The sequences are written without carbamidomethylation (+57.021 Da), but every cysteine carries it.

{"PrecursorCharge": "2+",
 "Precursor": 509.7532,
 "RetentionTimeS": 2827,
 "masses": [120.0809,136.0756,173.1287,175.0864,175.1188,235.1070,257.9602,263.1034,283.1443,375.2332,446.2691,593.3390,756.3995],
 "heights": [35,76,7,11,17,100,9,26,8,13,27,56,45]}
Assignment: DFYFASIR
Probability: 99%
PTMs: none | Molecular formula: C49H67N11O13 | Calculated mass: 1017.4920 Da | Error: -0.1 ppm | Share of listed intensity explained: 92% | Backbone bonds with an ion: 5 of 7 | Organism: Homo sapiens | Precursor neutral mass: 1017.492 Da | Residues whose order the peaks leave open: D1-F2, S6-I7
Annotation: 120.08 (F immonium) | 136.08 (Y immonium) | 175.12 (y1) | 235.11 (a2) | 263.10 (b2) | 375.23 (y3) | 446.27 (y4) | 593.34 (y5) | 756.40 (y6)

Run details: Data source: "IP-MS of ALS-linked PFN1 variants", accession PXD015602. Organism: Homo sapiens. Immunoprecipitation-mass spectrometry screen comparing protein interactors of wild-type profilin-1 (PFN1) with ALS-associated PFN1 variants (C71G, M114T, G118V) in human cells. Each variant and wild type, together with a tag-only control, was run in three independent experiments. The proteins underwent trypsin digestion. Mass spectrometer Q Exactive, fragmentation HCD.